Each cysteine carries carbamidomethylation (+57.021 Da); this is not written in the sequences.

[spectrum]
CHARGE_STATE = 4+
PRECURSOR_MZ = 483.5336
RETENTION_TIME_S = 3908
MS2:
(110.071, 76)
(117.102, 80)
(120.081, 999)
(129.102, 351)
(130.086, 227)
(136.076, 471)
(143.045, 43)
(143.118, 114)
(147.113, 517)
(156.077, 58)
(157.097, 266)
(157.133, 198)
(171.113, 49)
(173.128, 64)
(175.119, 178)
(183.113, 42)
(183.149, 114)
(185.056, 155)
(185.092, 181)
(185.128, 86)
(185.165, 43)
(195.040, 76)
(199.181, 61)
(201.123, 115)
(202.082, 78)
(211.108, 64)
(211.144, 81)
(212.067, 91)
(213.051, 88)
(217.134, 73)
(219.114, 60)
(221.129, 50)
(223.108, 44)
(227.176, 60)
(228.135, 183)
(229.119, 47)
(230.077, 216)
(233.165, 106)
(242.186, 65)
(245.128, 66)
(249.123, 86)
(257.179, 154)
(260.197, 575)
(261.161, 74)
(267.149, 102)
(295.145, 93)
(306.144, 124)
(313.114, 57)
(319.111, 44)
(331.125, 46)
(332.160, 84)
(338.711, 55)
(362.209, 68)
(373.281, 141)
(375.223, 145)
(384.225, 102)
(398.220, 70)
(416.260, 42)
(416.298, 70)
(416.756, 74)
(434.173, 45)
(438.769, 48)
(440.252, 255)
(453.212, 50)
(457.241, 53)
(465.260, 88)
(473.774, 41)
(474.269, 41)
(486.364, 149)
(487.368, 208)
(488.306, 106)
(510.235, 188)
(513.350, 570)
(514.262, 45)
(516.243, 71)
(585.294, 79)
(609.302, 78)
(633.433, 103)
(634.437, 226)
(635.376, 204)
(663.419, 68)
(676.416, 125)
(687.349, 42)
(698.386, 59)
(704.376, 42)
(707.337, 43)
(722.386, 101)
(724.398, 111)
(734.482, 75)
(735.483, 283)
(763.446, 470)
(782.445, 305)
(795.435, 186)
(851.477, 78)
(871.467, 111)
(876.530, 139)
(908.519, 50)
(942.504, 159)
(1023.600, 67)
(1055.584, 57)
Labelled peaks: 120.081 immonium F | 136.076 immonium Y | 157.133 a2 | 175.119 y1 | 185.128 b2 | 257.179 y4++ | 338.711 y5++ | 398.220 b7++ | 416.298 y3 | 438.769 y7++ | 513.350 y4 | 514.262 internal DERL | 585.294 b5 | 676.416 y5 | 698.386 b6 | 763.446 y6 | 795.435 b7 | 876.530 y7 | 908.519 b8 | 1023.600 y8 | 1055.584 b9
Assignment: LADERLPLFLSYPIKR (confidence 0.99)
Elemental formula: C91H147N23O23
Error: +0.7 ppm
Precursor neutral mass: 1930.105 Da
Order not shown by the fragments: L1-A2, D3-R5, I14-K15

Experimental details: Proteins were subjected to digestion with trypsin. The instrument was Orbitrap Exploris 480, and the fragmentation method was HCD.